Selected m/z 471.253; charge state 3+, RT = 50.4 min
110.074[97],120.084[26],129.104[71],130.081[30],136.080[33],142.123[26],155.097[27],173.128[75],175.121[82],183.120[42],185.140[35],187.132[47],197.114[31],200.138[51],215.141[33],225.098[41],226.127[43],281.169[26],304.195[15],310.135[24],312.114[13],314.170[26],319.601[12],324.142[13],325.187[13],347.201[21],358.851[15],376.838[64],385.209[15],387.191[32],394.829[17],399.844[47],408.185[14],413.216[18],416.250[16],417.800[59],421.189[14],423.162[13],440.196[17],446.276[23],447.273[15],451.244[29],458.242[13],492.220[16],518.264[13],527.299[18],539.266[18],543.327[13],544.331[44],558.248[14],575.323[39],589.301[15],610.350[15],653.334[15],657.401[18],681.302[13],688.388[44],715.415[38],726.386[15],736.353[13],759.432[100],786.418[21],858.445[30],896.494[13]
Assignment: LTDVSHALEVATR, probability 0.99
Elemental formula: C60H102N18O21
Monoisotopic mass: 1410.7467 Da
Protein match: Methionine aminopeptidase (map, Q8NSV9)
Neutral mass: 1410.737 Da
Peak annotations: 759.43 = y7, 110.07 = imm H, 175.12 = y1, 688.39 = y6, 575.32 = y5, 215.14 = b2, 446.28 = y4, 347.20 = y3, 653.33 = b6, 896.49 = y8

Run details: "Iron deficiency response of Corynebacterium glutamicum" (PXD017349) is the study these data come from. Organism: Corynebacterium glutamicum ATCC 13032. Sample conditions: strain: ATCC 13032; genotype: wild type; material: cells; medium: glucose minimal medium; time: late exponential phase; treatment: regular iron; dose: 36 µM iron. Protein cleavage by trypsin. Which instrument? TripleTOF 6600.